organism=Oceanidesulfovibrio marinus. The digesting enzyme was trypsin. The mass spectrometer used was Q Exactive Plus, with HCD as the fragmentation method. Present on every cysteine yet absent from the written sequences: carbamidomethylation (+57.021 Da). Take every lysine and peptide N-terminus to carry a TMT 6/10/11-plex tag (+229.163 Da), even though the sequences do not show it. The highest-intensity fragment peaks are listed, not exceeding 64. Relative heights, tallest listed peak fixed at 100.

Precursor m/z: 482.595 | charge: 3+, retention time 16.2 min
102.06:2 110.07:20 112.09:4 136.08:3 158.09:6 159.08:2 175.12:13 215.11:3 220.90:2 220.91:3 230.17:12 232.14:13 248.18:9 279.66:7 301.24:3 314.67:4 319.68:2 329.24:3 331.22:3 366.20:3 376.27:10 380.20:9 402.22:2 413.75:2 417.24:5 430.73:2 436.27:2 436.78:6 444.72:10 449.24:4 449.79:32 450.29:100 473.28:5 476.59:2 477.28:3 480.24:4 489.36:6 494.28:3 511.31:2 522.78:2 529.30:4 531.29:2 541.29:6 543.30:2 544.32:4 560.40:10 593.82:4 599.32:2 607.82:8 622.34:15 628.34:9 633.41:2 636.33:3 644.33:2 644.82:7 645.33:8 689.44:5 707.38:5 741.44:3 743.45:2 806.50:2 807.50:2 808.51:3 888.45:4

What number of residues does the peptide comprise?
Residue count: 11.

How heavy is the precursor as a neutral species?
Computed: 1444.763 Da. Method: (m/z − 1.00728) × 3.

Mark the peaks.
175.12 -> y1+ +R, 232.14 -> y2+ +G, 531.29 -> y5+ +GLE, 628.34 -> y6+ +P, 314.67 -> y6++, 888.45 -> y8+ +PY, 522.78 -> y9++ +R, 402.22 -> b2+ +GD, 279.66 -> b3++ +R, 543.30 -> b8++, 607.82 -> b9++ +E, 636.33 -> b10++ +G, 158.09 -> y1-NH3+, 215.11 -> y2-NH3+, 541.29 -> b3-NH3+, 319.68 -> b4-NH3++, 449.24 -> b6-H2O++, 476.59 -> precursor-H2O+++, 102.06 -> imm(E), 112.09 -> imm(R-NH3), 136.08 -> imm(Y), 230.17 -> whole tag

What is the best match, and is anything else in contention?
GDRPYPGLEGR, probability 99%